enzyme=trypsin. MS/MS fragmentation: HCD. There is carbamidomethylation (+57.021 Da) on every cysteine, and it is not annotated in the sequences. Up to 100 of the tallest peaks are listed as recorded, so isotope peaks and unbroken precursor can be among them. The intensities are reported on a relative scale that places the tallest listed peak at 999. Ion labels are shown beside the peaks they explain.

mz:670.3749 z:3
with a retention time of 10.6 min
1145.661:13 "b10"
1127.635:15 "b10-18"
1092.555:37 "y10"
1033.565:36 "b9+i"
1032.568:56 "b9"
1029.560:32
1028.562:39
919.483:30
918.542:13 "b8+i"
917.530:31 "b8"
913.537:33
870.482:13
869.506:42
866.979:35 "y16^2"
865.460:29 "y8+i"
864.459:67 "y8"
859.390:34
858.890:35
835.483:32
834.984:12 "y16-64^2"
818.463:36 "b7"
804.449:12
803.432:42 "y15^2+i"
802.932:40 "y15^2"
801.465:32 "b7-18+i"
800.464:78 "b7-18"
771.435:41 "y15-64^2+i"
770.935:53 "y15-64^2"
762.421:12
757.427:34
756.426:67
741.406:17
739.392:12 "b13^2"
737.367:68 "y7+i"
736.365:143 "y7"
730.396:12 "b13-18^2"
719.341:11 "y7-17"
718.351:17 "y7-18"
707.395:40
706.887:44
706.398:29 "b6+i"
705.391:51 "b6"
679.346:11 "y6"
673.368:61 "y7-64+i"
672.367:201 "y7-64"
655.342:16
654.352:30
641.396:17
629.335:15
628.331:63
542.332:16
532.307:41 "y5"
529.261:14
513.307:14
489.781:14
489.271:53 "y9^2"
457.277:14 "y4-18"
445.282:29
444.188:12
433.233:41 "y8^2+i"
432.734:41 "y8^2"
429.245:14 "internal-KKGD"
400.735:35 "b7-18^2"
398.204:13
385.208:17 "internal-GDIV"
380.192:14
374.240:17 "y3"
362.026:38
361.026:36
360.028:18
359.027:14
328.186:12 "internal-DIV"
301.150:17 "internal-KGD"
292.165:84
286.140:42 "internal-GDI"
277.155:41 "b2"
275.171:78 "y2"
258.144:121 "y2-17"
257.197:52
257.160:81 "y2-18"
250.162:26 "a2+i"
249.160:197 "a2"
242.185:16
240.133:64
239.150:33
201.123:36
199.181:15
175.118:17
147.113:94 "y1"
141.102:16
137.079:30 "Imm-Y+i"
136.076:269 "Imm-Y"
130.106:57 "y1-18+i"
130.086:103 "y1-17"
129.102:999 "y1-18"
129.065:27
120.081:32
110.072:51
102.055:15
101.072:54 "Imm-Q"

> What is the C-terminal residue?
Lysine (K)

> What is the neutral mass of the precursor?
With 1.00728 as the proton mass, (m/z − 1.00728) × 3 = 2008.103 Da.

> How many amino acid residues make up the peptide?
18 residues long.

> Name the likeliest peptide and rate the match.
IYKKGDIVDIKGM[Oxidation]GTVQK (confidence 99%)

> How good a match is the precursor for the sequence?
theoretical_mz=670.3748; error=+0.1 ppm.

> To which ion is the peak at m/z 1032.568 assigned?
m/z 1032.568 is assigned as b9, that is, the first 9 residues (IYKKGDIVD), charge 1+.

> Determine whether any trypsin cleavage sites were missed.
Yes, 3: after K3, K4 and K11.

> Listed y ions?
y1, y2, y3, y5, y6, y7, y8, y9, y10, y15 and y16.